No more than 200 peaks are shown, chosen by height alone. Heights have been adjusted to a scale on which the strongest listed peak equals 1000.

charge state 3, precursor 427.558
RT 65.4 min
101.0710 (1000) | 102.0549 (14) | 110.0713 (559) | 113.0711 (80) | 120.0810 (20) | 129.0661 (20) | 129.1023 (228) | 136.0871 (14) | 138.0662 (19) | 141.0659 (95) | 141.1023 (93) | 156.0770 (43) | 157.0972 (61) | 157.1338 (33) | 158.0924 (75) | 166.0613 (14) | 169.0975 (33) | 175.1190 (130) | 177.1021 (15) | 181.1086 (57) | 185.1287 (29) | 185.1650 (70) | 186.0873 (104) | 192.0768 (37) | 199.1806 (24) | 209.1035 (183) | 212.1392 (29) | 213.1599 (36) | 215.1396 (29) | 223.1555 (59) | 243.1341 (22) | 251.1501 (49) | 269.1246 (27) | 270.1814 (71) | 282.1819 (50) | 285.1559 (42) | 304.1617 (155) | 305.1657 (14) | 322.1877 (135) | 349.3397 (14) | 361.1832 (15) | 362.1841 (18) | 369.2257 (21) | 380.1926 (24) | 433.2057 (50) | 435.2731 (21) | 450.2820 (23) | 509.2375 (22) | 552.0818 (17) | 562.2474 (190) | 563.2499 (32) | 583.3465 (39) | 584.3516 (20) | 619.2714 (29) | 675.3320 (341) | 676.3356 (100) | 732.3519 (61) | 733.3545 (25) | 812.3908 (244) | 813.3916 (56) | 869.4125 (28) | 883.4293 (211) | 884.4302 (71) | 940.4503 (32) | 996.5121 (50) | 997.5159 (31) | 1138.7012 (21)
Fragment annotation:
101.0710	a1
102.0549	imm E
110.0713	imm H
129.0661	b1
129.1023	internal GV-CO
157.0972	internal GV
157.1338	internal LA-CO
158.0924	a2
175.1190	y1
181.1086	internal AH-CO
185.1287	internal LA
185.1650	internal VL-CO
186.0873	b2
209.1035	internal AH
213.1599	internal VL
215.1396	internal LE-CO
223.1555	internal HL-CO
243.1341	internal LE
251.1501	internal HL
270.1814	internal GVL
285.1559	b3
304.1617	y2
305.1657	y2 13C
322.1877	internal LAH
362.1841	internal HLE-H2O
380.1926	internal HLE
433.2057	y3
435.2731	internal LAHL
509.2375	internal HLEE
562.2474	y4
563.2499	y4 13C
675.3320	y5
676.3356	y5 13C
812.3908	y6
813.3916	y6 13C
883.4293	y7
884.4302	y7 13C
996.5121	y8
997.5159	y8 13C
Best match: [+57.0215]-AGVLAHLEEER - high, 85%; or none of these - very low, 15%
Calculated mass: 1279.6521 Da
Backbone bonds with an ion: 10 of 10
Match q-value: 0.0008
Stretches of unproven order: none

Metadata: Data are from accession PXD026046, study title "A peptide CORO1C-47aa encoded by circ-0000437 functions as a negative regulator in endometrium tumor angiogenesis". In terms of species, the sample is from Homo sapiens. The enzyme used for digestion was trypsin. Note that the data were acquired on LTQ Orbitrap Elite with HCD fragmentation.